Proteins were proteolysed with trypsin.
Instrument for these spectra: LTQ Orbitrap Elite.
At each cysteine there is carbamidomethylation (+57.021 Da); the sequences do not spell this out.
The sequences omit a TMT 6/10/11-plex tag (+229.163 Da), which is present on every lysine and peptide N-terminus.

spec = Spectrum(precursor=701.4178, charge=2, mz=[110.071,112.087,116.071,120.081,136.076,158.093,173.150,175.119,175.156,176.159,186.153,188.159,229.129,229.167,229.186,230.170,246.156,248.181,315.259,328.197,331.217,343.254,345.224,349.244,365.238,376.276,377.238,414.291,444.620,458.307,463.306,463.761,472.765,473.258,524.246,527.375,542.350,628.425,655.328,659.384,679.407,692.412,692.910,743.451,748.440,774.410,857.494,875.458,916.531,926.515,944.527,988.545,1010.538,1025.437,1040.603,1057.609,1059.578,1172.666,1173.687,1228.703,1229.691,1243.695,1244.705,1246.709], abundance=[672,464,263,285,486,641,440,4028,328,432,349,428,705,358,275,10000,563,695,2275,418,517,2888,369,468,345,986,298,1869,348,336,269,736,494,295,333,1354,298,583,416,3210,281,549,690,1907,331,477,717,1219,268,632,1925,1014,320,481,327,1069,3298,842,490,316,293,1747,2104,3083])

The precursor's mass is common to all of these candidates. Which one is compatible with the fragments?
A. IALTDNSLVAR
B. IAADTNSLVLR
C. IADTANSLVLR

Choice A (IALTDNSLVAR). Ion matches (b and y): 17 for A, 5 for B and 5 for C.

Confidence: 0.99
Peak annotations: 112.087 -> R-NH3 immonium, 158.093 -> y1-NH3, 175.119 -> y1, 229.129 -> y2-NH3, 230.170 -> whole tag, 246.156 -> y2, 315.259 -> a1, 328.197 -> y3-NH3, 343.254 -> b1, 345.224 -> y3, 414.291 -> b2, 458.307 -> y4, 527.375 -> b3, 628.425 -> b4, 659.384 -> y6, 692.412 -> p-H2O^2, 692.910 -> p-H2O^2+i, 743.451 -> b5, 774.410 -> y7, 857.494 -> b6, 875.458 -> y8, 916.531 -> a7, 926.515 -> b7-H2O, 944.527 -> b7, 988.545 -> y9, 1057.609 -> b8, 1059.578 -> y10